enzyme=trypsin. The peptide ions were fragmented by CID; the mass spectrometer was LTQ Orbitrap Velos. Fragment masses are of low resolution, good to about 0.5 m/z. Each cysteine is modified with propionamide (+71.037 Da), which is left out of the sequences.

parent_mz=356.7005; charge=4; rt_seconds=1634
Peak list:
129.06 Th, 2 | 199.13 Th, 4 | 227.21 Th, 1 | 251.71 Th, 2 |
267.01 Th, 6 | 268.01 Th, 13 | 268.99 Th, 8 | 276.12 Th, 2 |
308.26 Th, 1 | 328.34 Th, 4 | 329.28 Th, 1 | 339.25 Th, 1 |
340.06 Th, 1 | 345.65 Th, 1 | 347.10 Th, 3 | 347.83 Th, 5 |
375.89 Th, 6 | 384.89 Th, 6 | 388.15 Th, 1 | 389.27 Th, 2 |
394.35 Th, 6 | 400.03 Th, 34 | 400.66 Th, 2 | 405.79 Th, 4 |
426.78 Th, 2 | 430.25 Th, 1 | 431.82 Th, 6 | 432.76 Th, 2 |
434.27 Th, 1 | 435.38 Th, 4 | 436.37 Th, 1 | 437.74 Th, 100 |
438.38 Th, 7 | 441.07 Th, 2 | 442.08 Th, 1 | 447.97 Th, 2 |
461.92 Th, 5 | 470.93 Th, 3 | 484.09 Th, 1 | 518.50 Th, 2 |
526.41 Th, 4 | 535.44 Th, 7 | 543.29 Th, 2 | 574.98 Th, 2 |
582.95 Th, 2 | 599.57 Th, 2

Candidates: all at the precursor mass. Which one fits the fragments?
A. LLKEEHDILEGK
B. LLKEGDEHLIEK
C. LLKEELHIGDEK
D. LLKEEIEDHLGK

Answer: B

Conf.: confident, 99%
Assignments: 199.13: a2, 400.03: y10 3+, 437.74: y11 3+, 470.93: y8 2+, 535.44: y9 2+